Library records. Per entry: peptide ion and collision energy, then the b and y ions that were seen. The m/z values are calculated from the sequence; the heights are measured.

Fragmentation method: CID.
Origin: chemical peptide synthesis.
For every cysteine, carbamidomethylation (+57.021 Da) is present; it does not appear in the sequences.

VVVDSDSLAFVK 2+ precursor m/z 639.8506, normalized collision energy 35
199.14	16	b2+
246.18	4	y2+
298.21	7	b3+
390.22	1	y7++
393.25	12	y3+
413.24	5	b4+
433.73	1	y8++
464.29	10	y4+
491.25	1	y9++
500.27	2	b5+
540.78	23	y10++
577.37	3	y5+
590.32	4	y11++
615.30	3	b6+
664.40	6	y6+
702.33	2	b7+
779.43	9	y7+
815.41	5	b8+
866.46	18	y8+
886.45	8	b9+
981.49	41	y9+
1033.52	6	b10+
1080.56	100	y10+
1132.59	7	b11+
1179.63	1	y11+

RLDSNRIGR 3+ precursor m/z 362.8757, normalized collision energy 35
173.12	1	y3++
175.12	8	y1+
193.11	1	b3++
232.14	6	y2+
236.63	1	b4++
251.17	2	y4++
270.19	8	b2+
293.65	1	b5++
308.19	3	y5++
345.22	14	y3+
351.70	100	y6++
371.70	5	b6++
385.22	29	b3+
409.22	25	y7++
428.24	2	b7++
456.75	6	b8++
465.76	12	y8++
472.25	2	b4+
501.33	1	y4+
586.29	1	b5+
615.37	1	y5+
702.40	1	y6+
817.43	1	y7+

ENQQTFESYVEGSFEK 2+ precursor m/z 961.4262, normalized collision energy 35
276.16	1	y2+
372.15	3	b3+
423.22	14	y3+
500.21	5	b4+
510.26	9	y4+
523.25	1	y9++
567.28	53	y5+
601.26	6	b5+
661.30	1	y11++
696.32	83	y6+
748.33	9	b6+
775.85	4	y13++
795.39	51	y7+
839.88	18	y14++
877.37	10	b7+
896.90	3	y15++
964.40	1	b8+
1045.48	100	y9+
1127.46	6	b9+
1174.53	97	y10+
1226.53	13	b10+
1321.59	72	y11+
1355.57	11	b11+
1412.60	2	b12+
1422.64	54	y12+
1499.63	4	b13+
1550.70	20	y13+
1646.70	1	b14+
1678.76	2	y14+
1775.74	3	b15+

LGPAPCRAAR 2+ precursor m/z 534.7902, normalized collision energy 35
171.11	1	b2+
175.12	34	y1+
246.16	4	y2+
268.17	16	b3+
317.17	16	y5++
317.19	16	y3+
339.20	14	b4+
365.69	31	y6++
401.21	3	y7++
412.22	1	b8++
436.26	3	b5+
449.74	98	y8++
473.29	5	y4+
478.25	83	y9++
596.29	3	b6+
633.32	4	y5+
730.38	35	y6+
752.39	14	b7+
801.41	4	y7+
823.42	8	b8+
894.46	100	b9+
898.47	2	y8+
955.49	1	y9+

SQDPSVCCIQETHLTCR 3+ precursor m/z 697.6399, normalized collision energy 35
216.10	4	b2+
218.60	1	y3++
275.14	1	y4++
331.12	9	b3+
335.15	1	y2+
343.67	1	y5++
394.20	1	y6++
428.18	1	b4+
436.20	1	y3+
458.72	1	y7++
515.21	1	b5+
522.75	1	y8++
549.28	1	y4+
579.29	1	y9++
614.28	3	b6+
659.31	5	y10++
686.34	10	y5+
739.32	12	y11++
771.82	1	b13++
774.31	1	b7+
787.39	1	y6+
788.86	3	y12++
828.36	1	b14++
832.37	4	y13++
878.89	1	b15++
880.90	100	y14++
916.43	5	y7+
934.34	1	b8+
938.41	93	y15++
1002.44	1	y16++
1044.49	1	y8+
1047.42	1	b9+
1157.57	1	y9+
1175.48	1	b10+
1477.63	1	y11+

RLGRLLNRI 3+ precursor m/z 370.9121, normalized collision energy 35
132.10	8	y1+
164.11	1	b3++
201.63	5	y3++
242.16	100	b4++
258.17	6	y4++
270.19	14	b2+
288.20	7	y2+
298.70	14	b5++
314.71	21	y5++
355.25	30	b6++
392.76	1	y6++
402.25	80	y3+
412.27	30	b7++
421.27	99	y7++
477.81	48	y8++
483.32	17	b4+
490.32	55	b8++
515.33	68	y4+
596.40	1	b5+
628.41	37	y5+
784.52	1	y6+
823.53	1	b7+
841.54	1	y7+

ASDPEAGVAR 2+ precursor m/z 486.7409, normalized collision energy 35
159.08	4	b2+
175.12	3	y1+
237.15	1	y5++
246.16	12	y2+
274.10	16	b3+
345.22	5	y3+
350.19	100	y7++
371.16	3	b4+
402.25	19	y4+
407.71	72	y8++
451.22	4	y9++
473.28	12	y5+
500.20	5	b5+
571.24	12	b6+
602.33	6	y6+
628.26	3	b7+
699.38	78	y7+
727.33	12	b8+
798.36	3	b9+
814.41	22	y8+
901.44	1	y9+

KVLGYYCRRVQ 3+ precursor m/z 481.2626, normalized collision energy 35
147.08	1	y1+
171.13	1	b3++
228.17	2	b2+
246.14	1	y2+
279.68	1	y4++
281.17	1	b5++
341.25	1	b3+
359.69	1	y5++
362.71	1	b6++
398.28	1	b4+
402.25	1	y3+
441.22	2	y6++
442.72	1	b7++
522.76	2	y7++
551.27	19	y8++
558.35	1	y4+
561.34	1	b5+
598.82	1	b9++
607.81	100	y9++
657.34	99	y10++
718.38	1	y5+
724.40	1	b6+
881.44	1	y6+
884.43	1	b7+
1040.53	1	b8+

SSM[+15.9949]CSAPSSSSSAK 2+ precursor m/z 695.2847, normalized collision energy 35
218.15	1	y2+
305.18	2	y3+
322.11	2	b3+
327.16	1	y7++
375.69	1	y8++
392.21	2	y4+
411.20	1	y9++
479.25	7	y5+
482.14	5	b4+
566.28	4	y6+
569.17	4	b5+
608.25	29	y12++
640.21	30	b6+
651.77	4	y13++
653.31	3	y7+
737.26	1	b7+
750.36	100	y8+
821.40	23	y9+
824.29	2	b8+
908.43	16	y10+
911.32	1	b9+
998.36	3	b10+
1068.46	15	y11+
1085.39	2	b11+
1172.42	1	b12+
1215.50	1	y12+
1243.46	2	b13+

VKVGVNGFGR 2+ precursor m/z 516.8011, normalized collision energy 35
175.12	1	y1+
228.17	19	b2+
232.14	1	y2+
242.17	1	b5++
299.19	1	b6++
325.17	1	y6++
327.24	12	b3+
379.21	3	y3+
384.26	2	b4+
403.22	5	y8++
436.23	5	y4+
467.27	30	y9++
483.33	7	b5+
550.27	14	y5+
597.37	3	b6+
649.34	6	y6+
654.39	1	b7+
706.36	52	y7+
801.46	1	b8+
805.43	100	y8+
858.48	1	b9+
933.53	1	y9+

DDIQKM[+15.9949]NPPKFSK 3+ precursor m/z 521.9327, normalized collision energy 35
147.11	1	y1+
231.06	23	b2+
234.14	5	y2+
255.16	1	y4++
303.68	2	y5++
344.15	30	b3+
352.21	57	y6++
374.17	4	b6++
381.21	10	y3+
409.23	10	y7++
431.19	11	b7++
472.20	12	b4+
479.72	6	b8++
482.75	27	y8++
509.31	11	y4+
528.24	1	b9++
546.80	73	y9++
592.29	1	b10++
600.30	6	b5+
606.36	60	y5+
610.83	54	y10++
665.83	7	b11++
667.37	100	y11++
703.41	60	y6+
709.34	29	b12++
724.88	2	y12++
747.33	10	b6+
817.46	10	y7+
861.38	36	b7+
958.43	1	b8+
964.49	5	y8+
1092.59	1	y9+
1220.65	1	y10+

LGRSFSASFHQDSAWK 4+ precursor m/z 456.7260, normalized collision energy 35
147.11	4	y1+
167.10	1	y2++
171.11	1	b2+
246.13	1	y4++
281.16	8	b5++
303.65	2	y5++
324.68	16	b6++
327.21	4	b3+
333.19	4	y2+
340.16	1	y8+++
360.20	8	b7++
364.19	8	b10+++
367.68	15	y6++
369.17	19	y9+++
392.85	14	y10+++
403.71	5	b8++
404.23	6	y3+
406.87	11	b11+++
414.25	8	b4+
421.86	11	y11+++
436.21	27	y7++
445.21	18	b12+++
470.89	1	y12+++
474.22	2	b13+++
477.25	1	b9++
491.26	12	y4+
497.90	1	b14+++
509.74	25	y8++
545.78	22	b10++
551.93	14	y14+++
553.26	100	y9++
561.31	26	b5+
570.94	94	y15+++
588.78	83	y10++
606.29	26	y5+
609.80	1	b11++
632.29	93	y11++
648.35	11	b6+
667.32	2	b12++
710.83	3	b13++
719.38	5	b7+
734.35	12	y6+
746.35	9	b14++
749.34	1	y13++
806.42	1	b8+
827.39	1	y14++
871.41	3	y7+
953.48	2	b9+
1018.47	1	y8+
1105.51	1	y9+

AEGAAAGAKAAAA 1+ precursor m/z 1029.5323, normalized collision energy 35
329.15	1	b4+
400.18	2	b5+
431.26	9	y5+
471.22	6	b6+
502.30	2	y6+
528.24	8	b7+
559.32	9	y7+
599.28	21	b8+
630.36	6	y8+
701.39	6	y9+
727.37	17	b9+
772.43	2	y10+
798.41	72	b10+
829.45	22	y11+
869.45	100	b11+
940.48	98	b12+
958.50	4	y12+